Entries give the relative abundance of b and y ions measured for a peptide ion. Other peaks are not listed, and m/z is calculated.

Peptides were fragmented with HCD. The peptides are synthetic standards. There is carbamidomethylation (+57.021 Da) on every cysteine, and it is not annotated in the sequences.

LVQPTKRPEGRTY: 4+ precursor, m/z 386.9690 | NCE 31
182.081 ... 2 = y1, 213.160 ... 1 = b2, 283.129 ... 1 = y2,
361.677 ... 1 = y6++, 369.868 ... 1 = y9+++, 402.219 ... 9 = y10+++,
439.230 ... 33 = y3, 439.728 ... 3 = y7++, 477.928 ... 1 = y12+++,
496.251 ... 3 = y4, 503.775 ... 6 = y8++, 554.299 ... 10 = y9++,
602.825 ... 100 = y10++, 666.855 ... 3 = y11++, 722.347 ... 5 = y6

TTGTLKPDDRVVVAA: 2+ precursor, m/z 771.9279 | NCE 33
161.092 ... 4 = y2, 203.103 ... 9 = b2, 260.124 ... 5 = b3,
361.172 ... 17 = b4, 474.256 ... 6 = b5, 535.304 ... 7 = y10++,
543.283 ... 5 = b10++, 592.817 ... 7 = b11++, 602.351 ... 3 = b6,
614.398 ... 8 = y6, 642.351 ... 21 = b12++, 670.880 ... 12 = y13++,
691.886 ... 18 = b13++, 721.404 ... 3 = y14++, 727.404 ... 12 = b14++,
729.425 ... 23 = y7, 814.430 ... 4 = b8, 844.452 ... 5 = y8,
941.505 ... 100 = y9, 1069.600 ... 24 = y10, 1182.684 ... 9 = y11,
1283.695 ... 5 = b12, 1283.732 ... 5 = y12, 1340.753 ... 5 = y13

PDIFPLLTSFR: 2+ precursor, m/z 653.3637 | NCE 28
175.119 ... 2 = y1, 213.087 ... 37 = b2, 326.171 ... 52 = b3,
417.248 ... 10 = y7++, 473.239 ... 21 = b4, 490.782 ... 5 = y8++,
510.267 ... 7 = y4, 623.351 ... 5 = y5, 736.435 ... 6 = y6,
796.460 ... 3 = b7, 833.488 ... 100 = y7, 980.556 ... 31 = y8,
1093.641 ... 10 = y9, 1208.667 ... 7 = y10